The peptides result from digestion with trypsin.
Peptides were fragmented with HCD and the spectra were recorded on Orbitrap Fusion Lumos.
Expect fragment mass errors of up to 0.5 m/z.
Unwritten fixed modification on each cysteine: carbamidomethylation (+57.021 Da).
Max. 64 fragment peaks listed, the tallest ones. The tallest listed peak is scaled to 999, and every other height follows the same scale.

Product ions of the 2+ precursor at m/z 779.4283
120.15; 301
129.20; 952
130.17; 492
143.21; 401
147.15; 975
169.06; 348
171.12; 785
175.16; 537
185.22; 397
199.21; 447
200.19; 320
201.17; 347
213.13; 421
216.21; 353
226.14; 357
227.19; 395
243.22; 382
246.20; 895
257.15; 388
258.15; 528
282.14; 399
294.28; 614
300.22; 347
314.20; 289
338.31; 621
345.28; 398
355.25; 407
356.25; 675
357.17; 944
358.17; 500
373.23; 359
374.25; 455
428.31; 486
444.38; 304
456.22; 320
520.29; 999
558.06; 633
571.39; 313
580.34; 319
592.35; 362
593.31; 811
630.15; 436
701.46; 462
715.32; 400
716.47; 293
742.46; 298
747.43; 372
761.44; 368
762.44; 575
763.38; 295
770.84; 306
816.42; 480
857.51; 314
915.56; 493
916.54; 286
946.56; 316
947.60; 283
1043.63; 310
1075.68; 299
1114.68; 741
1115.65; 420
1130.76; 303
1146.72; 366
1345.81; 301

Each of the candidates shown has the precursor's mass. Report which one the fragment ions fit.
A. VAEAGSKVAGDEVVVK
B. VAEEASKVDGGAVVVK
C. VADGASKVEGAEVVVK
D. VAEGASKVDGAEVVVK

D fits best. b and y ions matched in the spectrum: 15 for A, 11 for B, 9 for C and 18 for D.

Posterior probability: 99%
Marked peaks:
143.21 → a2
147.15 → y1
171.12 → b2
246.20 → y2
282.14 → b3-18
300.22 → b3
345.28 → y3
357.17 → b4
428.31 → b5
444.38 → y4
630.15 → y13(2+)
701.46 → y7
742.46 → b8
770.84 → parent-18(2+)
816.42 → y8
857.51 → b9
915.56 → y9
916.54 → y9 13C
1043.63 → y10
1130.76 → y11